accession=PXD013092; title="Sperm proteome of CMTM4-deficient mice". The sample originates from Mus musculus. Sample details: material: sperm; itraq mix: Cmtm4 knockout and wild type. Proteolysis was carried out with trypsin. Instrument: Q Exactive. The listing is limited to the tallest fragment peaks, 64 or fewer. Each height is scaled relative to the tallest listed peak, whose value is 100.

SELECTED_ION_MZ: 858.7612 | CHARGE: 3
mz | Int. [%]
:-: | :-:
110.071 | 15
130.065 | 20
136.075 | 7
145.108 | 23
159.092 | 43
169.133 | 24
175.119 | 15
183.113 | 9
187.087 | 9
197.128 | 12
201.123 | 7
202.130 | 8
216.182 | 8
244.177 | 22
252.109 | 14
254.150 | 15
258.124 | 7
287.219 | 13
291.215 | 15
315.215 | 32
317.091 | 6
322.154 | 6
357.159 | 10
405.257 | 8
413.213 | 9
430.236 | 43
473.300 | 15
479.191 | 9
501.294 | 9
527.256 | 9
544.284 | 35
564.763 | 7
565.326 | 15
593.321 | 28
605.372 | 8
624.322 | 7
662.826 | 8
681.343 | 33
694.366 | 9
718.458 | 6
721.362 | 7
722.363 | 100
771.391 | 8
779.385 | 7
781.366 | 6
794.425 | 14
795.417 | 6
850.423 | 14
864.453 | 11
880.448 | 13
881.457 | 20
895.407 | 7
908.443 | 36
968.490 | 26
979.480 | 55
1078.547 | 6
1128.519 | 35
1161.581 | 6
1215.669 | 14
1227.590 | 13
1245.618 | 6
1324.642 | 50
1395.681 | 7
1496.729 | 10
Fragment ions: {"y1": 175.119, "y4": 430.236, "y5": 544.284, "y6": 681.343, "y7": 794.425, "y8": 881.457, "y9": 968.490, "y10": 1128.519, "y10²⁺": 564.763, "y11": 1227.590, "y12": 1324.642, "y12²⁺": 662.826, "y13": 1395.681, "y14": 1496.729, "b1": 244.177, "b3": 593.321, "b4": 722.363, "b5": 908.443, "b6": 979.480, "b7": 1078.547, "y4-NH3": 413.213, "y5-NH3": 527.256, "b8-H2O": 1161.581, "a1": 216.182, "a3": 565.326, "a4": 694.366, "a5": 880.448, "int. PV-CO": 169.133, "int. VT-H2O": 183.113, "int. PV": 197.128, "int. VT": 201.123, "int. HN": 252.109, "int. WA": 258.124, "int. PVC(cam)": 357.159, "int. WYE": 479.191, "immonium H": 110.071, "immonium Y": 136.075, "immonium W": 159.092, "intact tag": 145.108}
Best hit: (itraq4)-VWYEWAVTAPVC(cam)SSIHNPTGR, probability 0.99
Mods: an iTRAQ 4-plex tag on the N-terminus and carbamidomethylation on C12; Formula: C114[13C]3H172N31[15N]O32S; Theoretical neutral mass: 2573.2607 Da; Explained intensity: 75%; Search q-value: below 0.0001; Protein: Protein arginine N-methyltransferase 5 (Prmt5, Q8CIG8); Protein positions: 611-631; Order not shown by the fragments: W2-Y3, P18-G20